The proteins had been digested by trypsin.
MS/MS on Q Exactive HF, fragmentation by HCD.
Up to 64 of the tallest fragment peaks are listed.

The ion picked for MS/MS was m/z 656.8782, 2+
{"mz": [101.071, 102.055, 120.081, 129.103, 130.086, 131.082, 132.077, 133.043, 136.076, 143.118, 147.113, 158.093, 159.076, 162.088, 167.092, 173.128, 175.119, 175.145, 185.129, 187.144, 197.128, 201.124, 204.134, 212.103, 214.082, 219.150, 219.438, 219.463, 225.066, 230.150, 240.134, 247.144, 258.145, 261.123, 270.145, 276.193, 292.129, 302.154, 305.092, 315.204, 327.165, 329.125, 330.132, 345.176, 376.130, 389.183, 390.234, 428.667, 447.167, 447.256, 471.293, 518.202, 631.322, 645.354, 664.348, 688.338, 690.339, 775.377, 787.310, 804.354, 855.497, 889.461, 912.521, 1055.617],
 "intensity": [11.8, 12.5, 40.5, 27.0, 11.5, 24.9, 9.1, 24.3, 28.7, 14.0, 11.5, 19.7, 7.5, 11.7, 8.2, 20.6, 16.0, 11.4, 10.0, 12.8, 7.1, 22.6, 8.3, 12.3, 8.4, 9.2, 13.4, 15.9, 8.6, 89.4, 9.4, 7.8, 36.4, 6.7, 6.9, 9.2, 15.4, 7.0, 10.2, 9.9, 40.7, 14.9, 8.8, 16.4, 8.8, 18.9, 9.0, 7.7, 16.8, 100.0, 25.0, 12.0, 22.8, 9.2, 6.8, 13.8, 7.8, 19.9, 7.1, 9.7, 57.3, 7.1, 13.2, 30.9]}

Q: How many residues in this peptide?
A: It contains 12 residues.

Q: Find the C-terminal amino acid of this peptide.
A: K (lysine).

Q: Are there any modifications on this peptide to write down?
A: Yes. Mods: carbamidomethylation on the N-terminus.

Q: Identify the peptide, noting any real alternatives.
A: [Carbamidomethyl]-TVSLPLSSPNIK
Posterior probability: 85%
Competing matches: nothing close

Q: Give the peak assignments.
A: y(1)-H2O at 129.103 | y(1)-NH3 at 130.086 | a(1) at 131.082 | y(1) at 147.113 | b(1) at 159.076 | a(2) at 230.150 | b(2)-H2O at 240.134 | b(2) at 258.145 | b(3)-H2O at 327.165 | b(3) at 345.176 | y(4) at 471.293 | y(6) at 645.354 | y(8) at 855.497 | y(10) at 1055.617

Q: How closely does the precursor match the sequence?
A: Expected m/z 656.8772; deviation +1.5 ppm.

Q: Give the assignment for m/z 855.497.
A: That's y(8) at m/z 855.497, in other words the last 8 residues (PLSSPNIK), charge 1+.